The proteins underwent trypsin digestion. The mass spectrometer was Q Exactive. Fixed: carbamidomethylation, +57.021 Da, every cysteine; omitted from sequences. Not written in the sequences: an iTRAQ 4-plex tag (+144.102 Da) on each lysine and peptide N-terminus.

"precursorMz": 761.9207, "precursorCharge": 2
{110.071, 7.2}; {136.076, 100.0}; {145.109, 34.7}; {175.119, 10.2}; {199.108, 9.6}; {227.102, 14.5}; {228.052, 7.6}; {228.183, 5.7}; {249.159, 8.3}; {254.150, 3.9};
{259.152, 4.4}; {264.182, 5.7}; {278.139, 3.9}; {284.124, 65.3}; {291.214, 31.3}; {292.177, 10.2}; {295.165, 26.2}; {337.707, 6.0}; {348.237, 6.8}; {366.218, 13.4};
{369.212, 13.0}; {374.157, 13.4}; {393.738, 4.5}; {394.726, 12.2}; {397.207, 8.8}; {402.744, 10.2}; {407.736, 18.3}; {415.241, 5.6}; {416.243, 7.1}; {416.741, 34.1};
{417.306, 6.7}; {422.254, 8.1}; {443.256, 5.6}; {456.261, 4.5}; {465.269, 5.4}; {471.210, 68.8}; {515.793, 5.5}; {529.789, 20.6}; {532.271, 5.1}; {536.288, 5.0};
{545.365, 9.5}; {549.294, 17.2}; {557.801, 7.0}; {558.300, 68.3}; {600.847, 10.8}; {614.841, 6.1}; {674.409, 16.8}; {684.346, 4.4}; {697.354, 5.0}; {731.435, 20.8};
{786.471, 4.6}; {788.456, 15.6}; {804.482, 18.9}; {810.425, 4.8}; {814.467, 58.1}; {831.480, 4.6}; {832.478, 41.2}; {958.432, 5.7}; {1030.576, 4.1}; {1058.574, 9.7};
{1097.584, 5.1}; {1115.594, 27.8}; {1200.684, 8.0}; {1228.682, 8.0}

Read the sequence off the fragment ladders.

The neutral mass of the precursor (m/z 761.9207, 2+) is 1521.827 Da.

b series read N-terminus first; origin at a proton (1.007):
b1 417.306: +416.299 = K(+144.10) with the terminal +144.10
b2 545.365: +128.059 = Q
b3 674.409: +129.044 = E
b4 731.435: +57.026 = G
b5 832.478: +101.043 = T
b7 1058.574: +226.096 = possibly E + P (order not shown)
b8 1115.594: +57.020 = G
b9 1228.682: +113.088 = L/I
From the last b ion to the whole peptide (MH+ - H2O): 276.14 = possibly L/I + Y (order not shown)

From these steps alone: KQEGT[gap 226.096]GL[gap 276.14]. L stands for leucine or isoleucine, which have the same mass.

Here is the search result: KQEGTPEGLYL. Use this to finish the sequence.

226.096: PE, 226.095 by calculation
276.14: YL, 276.147 by calculation
Peptide mass: 1521.828 Da (calculated).

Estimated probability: 99%
Peak identities: 136.076 immonium Y; 558.300 b8 2+; 284.124 PEG internal; 814.467 b5-H2O; 832.478 b5; 145.109 whole tag; 416.741 b5 2+; 1115.594 b8; 295.165 y2; 731.435 b4; 529.789 b7 2+; 804.482 a5; 407.736 b5-H2O 2+; 549.294 b8-H2O 2+; 674.409 b3; 227.102 PE internal; 1058.574 b7; 199.108 TP internal; 545.365 b2; 397.207 PEGL internal; 1228.682 b9; 1200.684 a9; 417.306 b1; 614.841 b9 2+; 465.269 y4; 1097.584 b8-H2O; 456.261 b6-H2O 2+; 1030.576 a7